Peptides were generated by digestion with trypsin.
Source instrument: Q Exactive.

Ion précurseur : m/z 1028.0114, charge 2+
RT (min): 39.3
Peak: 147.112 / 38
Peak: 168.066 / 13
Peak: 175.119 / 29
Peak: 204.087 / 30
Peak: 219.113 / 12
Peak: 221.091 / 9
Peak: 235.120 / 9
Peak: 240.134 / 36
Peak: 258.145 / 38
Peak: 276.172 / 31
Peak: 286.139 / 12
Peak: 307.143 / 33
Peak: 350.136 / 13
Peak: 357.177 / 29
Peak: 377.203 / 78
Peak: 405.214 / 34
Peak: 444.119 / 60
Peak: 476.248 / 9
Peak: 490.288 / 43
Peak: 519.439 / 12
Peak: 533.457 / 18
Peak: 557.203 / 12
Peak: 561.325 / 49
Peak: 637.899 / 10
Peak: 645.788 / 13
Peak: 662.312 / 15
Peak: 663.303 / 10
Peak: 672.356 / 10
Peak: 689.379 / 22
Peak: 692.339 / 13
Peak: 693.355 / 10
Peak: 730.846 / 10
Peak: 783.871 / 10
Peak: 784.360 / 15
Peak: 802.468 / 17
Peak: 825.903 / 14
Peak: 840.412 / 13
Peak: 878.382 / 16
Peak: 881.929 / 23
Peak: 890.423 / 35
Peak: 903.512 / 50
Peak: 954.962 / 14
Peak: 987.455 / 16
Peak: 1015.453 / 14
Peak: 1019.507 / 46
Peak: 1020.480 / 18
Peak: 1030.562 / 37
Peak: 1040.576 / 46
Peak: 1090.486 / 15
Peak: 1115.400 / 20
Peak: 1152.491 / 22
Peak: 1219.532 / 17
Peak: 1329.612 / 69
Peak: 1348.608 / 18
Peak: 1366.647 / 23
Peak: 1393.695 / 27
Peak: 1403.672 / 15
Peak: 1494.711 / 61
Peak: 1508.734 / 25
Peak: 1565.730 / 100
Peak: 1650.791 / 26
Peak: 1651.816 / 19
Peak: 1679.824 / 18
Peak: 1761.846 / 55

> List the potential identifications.
FKEAADSEHHTLQALTEK (confidence 99%)

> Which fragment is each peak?
ion	m/z
b14	1565.73
y3	377.20
b13	1494.71
b16-18	1761.85
y8	903.51
y5	561.33
y9	1040.58
p-17^2	1019.51
y4	490.29
y1	147.11
y2-18	258.15
b16^2	890.42
b3	405.21
b2	276.17
y12	1393.70
y15	1650.79
y13	1508.73
b12	1366.65
b16-17^2	881.93
y6	689.38
b10	1152.49
b12-18	1348.61
y7	802.47
b8	878.38
a9	987.46
b6	662.31
b9	1015.45
y15^2	825.90
b17^2	954.96
y6-17	672.36
b4	476.25

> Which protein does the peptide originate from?
Cytoskeleton-associated protein 4 (JEQ12_014754, A0A836AKH0), residues 332 to 349; the same sequence is also encoded elsewhere (other genes: 1).

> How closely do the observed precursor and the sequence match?
The m/z calculates to 1028.0107, so the error is +0.7 ppm.

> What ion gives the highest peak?
At m/z 1565.730 the ion is b14, which denotes the first 14 residues (FKEAADSEHHTLQA), charge 1+.

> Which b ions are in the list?
b2, b3, b4, b6, b8, b9, b10, b12, b13, b14, b16 and b17.